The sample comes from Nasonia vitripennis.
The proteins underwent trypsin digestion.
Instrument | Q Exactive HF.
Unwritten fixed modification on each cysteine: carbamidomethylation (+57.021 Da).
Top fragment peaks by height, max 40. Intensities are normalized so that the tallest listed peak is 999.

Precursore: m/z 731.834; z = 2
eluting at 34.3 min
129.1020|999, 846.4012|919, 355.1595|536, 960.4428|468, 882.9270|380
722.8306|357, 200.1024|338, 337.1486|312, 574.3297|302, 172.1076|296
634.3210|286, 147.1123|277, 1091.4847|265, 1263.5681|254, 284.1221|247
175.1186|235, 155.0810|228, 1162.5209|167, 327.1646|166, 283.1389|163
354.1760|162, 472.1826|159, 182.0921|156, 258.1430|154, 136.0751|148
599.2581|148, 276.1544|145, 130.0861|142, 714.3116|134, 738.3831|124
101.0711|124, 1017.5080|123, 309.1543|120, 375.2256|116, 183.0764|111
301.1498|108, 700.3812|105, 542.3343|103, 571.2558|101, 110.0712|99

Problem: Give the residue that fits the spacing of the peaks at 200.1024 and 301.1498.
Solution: Observed difference: 101.0474. Matching residue: threonine (T). Residue mass: 101.0477.

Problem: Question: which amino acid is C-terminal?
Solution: Lysine (K).

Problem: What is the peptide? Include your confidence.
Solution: QATAMNPDMQVEK
ID confidence: 99%

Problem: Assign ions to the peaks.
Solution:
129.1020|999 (y1-H2O), 846.4012|919 (y7), 355.1595|536 (b4-NH3), 960.4428|468 (y8), 882.9270|380 (?)
722.8306|357 (prec-H2O^2), 200.1024|338 (b2), 337.1486|312 (?), 574.3297|302 (?), 172.1076|296 (a2)
634.3210|286 (y5), 147.1123|277 (y1), 1091.4847|265 (y9), 1263.5681|254 (y11), 284.1221|247 (b3-NH3)
175.1186|235 (?), 155.0810|228 (?), 1162.5209|167 (y10), 327.1646|166 (?), 283.1389|163 (b3-H2O)
354.1760|162 (b4-H2O), 472.1826|159 (int(PDMQ)), 182.0921|156 (b2-H2O), 258.1430|154 (y2-H2O), 136.0751|148 (?)
599.2581|148 (b6-H2O), 276.1544|145 (y2), 130.0861|142 (y1-NH3), 714.3116|134 (?), 738.3831|124 (?)
101.0711|124 (a1), 1017.5080|123 (?), 309.1543|120 (?), 375.2256|116 (y3), 183.0764|111 (b2-NH3)
301.1498|108 (b3), 700.3812|105 (?), 542.3343|103 (?), 571.2558|101 (int(PDMQV)), 110.0712|99 (?)

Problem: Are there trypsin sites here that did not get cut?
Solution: It has none.